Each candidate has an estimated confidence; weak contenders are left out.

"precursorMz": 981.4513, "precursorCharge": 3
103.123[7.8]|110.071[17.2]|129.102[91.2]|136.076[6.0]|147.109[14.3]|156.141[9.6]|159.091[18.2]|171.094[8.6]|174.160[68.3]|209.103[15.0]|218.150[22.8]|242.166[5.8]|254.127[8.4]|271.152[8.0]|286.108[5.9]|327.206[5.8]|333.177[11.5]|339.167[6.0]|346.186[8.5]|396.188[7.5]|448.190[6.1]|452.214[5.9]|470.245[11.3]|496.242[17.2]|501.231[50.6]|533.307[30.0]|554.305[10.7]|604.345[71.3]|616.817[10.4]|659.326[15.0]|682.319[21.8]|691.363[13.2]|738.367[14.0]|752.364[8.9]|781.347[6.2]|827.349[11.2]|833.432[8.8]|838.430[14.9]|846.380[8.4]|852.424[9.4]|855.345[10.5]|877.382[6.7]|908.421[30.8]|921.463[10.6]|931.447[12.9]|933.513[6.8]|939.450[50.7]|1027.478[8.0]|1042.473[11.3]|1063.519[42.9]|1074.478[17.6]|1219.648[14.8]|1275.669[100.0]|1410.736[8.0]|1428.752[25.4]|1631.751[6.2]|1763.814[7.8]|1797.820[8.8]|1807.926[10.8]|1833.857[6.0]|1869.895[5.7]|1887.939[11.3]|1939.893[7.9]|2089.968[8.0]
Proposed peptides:
  NRPSVHFTPSHGWM[Oxidation]NDPNGLWYDAK [0.98]
Modifications: oxidation on M14
Formula: C132H184N38O38S
Monoisotopic mass: 2941.3354 Da
Bonds covered: 14 of 24
Measured neutral mass: 2941.332 Da
Cleavage: one end was not made by the enzyme
Residues the ladder does not order: N1-R2, P3-V5, P9-G12, M14-D16, P17-N18, A24-K25
What each peak is:
  110.071 imm. H
  129.102 y1-H2O
  136.076 imm. Y
  159.091 imm. W
  218.150 y2
  254.127 b2-NH3
  271.152 b2
  333.177 y3
  346.186 b6++
  470.245 b8++
  496.242 y4
  554.305 b5
  659.326 b12++
  682.319 y5
  691.363 b6
  752.364 b13++
  838.430 b7
  852.424 y7
  921.463 b8-H2O
  1063.519 y9
  1074.478 b19++

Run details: The protein sample was treated with trypsin for digestion.